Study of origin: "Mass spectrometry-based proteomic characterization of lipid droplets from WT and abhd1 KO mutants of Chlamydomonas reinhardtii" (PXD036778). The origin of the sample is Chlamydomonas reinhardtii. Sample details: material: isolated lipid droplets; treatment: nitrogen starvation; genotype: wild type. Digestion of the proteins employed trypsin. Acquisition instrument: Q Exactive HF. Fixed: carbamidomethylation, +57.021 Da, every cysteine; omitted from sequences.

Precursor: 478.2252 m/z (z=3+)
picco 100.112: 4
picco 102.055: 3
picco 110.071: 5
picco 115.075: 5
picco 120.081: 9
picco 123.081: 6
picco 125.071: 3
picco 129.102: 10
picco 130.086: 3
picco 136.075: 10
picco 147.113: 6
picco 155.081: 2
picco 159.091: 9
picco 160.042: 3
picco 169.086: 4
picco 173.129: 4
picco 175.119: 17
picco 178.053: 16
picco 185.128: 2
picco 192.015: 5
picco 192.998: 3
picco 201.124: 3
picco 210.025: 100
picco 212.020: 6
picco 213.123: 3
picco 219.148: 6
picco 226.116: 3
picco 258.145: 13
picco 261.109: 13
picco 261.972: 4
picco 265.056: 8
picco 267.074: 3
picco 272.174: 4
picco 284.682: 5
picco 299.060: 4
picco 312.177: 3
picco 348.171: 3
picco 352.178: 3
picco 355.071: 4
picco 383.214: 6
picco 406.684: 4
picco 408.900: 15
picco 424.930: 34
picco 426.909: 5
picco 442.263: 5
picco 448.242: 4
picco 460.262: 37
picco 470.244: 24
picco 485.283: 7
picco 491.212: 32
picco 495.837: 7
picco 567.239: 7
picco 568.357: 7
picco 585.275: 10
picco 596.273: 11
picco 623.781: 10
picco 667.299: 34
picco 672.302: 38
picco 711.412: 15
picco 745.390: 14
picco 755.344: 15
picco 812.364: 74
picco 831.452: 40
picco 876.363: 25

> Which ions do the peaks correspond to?
110.071 imm(H), 159.091 imm(W), 175.119 y1, 258.145 b3, 312.177 y2, 383.214 y3, 470.244 y4, 585.275 y5, 672.302 y6, 755.344 y7-CH4SO, 812.364 y8-CH4SO, 876.363 y8

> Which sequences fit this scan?
1. SGLLWGM[+15.9949]SDSAHR, probability 0.99

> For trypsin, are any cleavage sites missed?
No site was missed.

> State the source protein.
NADH:ubiquinone oxidoreductase 20,9 kD-like subunit (CHLRE_06g267200v5, Q6UP28), residues 85 to 97.